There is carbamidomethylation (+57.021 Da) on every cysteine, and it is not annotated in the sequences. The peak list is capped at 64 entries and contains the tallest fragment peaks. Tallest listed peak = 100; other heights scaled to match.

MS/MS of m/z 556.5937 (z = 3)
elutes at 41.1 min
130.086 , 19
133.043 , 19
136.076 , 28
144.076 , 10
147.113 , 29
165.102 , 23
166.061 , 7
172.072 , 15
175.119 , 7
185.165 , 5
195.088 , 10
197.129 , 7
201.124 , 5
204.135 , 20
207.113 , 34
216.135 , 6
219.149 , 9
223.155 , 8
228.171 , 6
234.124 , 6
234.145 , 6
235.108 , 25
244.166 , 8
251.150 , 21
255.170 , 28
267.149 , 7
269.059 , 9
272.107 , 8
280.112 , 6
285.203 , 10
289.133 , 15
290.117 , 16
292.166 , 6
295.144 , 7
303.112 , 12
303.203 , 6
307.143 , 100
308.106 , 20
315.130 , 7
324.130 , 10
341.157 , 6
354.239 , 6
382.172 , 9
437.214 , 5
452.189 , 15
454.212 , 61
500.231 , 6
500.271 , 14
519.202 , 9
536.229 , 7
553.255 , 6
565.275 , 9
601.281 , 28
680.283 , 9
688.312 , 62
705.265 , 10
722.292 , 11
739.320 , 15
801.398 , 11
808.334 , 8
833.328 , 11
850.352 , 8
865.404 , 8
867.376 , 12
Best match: NGMLHGEQISFFCK
Assignment confidence: 99%
Modifications: only the fixed ones
Formula: C73H110N20O21S2
Intensity explained: 67%
Bond coverage: 10 of 13
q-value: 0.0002
Taxon: Equus caballus
Precursor neutral mass: 1666.759 Da
Order not shown by the fragments: N1-G2, L4-H5, G6-E7
Assigned peaks: 130.086 y1-NH3 | 133.043 imm C(cam) | 144.076 a2 | 147.113 y1 | 172.072 b2 | 195.088 internal-HG | 201.124 internal-IS | 207.113 internal-SF-CO | 223.155 internal-LH-CO | 235.108 internal-SF | 251.150 internal-LH | 267.149 internal-FF-CO | 280.112 internal-FC-CO | 289.133 y2-H2O | 290.117 y2-NH3 | 295.144 internal-FF | 303.112 b3 | 307.143 y2 | 308.106 internal-FC | 315.130 internal-GEQ | 324.130 internal-HGE | 437.214 internal-LHGE | 452.189 internal-HGEQ | 454.212 y3 | 536.229 b5-NH3 | 553.255 b5 | 601.281 y4 | 688.312 y5 | 722.292 b7-NH3 | 739.320 b7 | 801.398 y6 | 850.352 b8-NH3 | 867.376 b8

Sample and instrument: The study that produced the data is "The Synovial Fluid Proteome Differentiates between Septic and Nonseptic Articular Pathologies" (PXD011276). Species: Equus caballus. Sample details: material: synovial fluid; health: osteoarthritis; extract: ProteoMiner low-abundance protein enrichment, on-bead tryptic digest. Digestion protease: trypsin. The instrument used was Q Exactive.